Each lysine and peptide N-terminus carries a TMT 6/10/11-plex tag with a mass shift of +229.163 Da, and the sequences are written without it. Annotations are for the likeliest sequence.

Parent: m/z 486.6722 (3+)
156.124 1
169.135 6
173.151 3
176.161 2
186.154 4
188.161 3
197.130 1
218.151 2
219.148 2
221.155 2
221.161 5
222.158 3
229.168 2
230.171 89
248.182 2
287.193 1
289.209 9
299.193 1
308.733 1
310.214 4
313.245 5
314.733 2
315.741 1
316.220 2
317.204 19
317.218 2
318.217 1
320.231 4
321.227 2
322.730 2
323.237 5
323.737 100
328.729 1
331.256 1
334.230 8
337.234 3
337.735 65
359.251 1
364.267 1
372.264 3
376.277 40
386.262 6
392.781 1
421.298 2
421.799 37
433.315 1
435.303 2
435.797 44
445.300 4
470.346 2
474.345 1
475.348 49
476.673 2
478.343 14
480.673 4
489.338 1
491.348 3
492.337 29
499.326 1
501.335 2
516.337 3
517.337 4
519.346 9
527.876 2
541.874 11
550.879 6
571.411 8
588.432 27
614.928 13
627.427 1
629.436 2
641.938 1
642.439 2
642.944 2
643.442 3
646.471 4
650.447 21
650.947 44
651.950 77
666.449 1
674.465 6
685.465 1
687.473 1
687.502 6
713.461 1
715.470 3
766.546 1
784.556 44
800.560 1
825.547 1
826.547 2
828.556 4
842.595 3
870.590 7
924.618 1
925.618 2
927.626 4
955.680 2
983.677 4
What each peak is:
| m/z | ion |
|---|---|
| 169.14 | int. PV-CO |
| 197.13 | int. PV |
| 230.17 | intact tag |
| 289.21 | a1 |
| 310.21 | int. PVI |
| 317.20 | b1 |
| 328.73 | b2-H2O^2 |
| 337.74 | b2^2 |
| 359.25 | y1-NH3 |
| 376.28 | y1 |
| 386.26 | b3^2 |
| 392.78 | y5^2 |
| 435.80 | b4^2 |
| 475.35 | y2 |
| 480.67 | parent-H2O^3 |
| 492.34 | b5^2 |
| 541.87 | b6^2 |
| 571.41 | y6^2 |
| 588.43 | y3 |
| 646.47 | a2 |
| 674.47 | b2 |
| 687.50 | y4 |
| 784.56 | y5 |
| 842.60 | a4 |
| 870.59 | b4 |
| 955.68 | a5 |
| 983.68 | b5 |
Assignment: SKPVIVK, probability 0.99
Molecular formula: C60[13C]12H127N12[15N]3O15
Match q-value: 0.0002
Protein: Protein Obscurin (Obsc, A8DYP0)
Location: 1502-1508
Protein's organism: Drosophila melanogaster
Measured neutral mass: 1456.995 Da

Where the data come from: The biological source of the sample is Drosophila melanogaster. Recorded for this sample: run type: fraction series; strain: w1118; material: thorax (skeletal muscle), male; mixed conditions: age 1 week and 8 weeks; fraction: 11. The enzyme used for digestion was trypsin. Fragmentation by HCD; spectra measured on Orbitrap Fusion.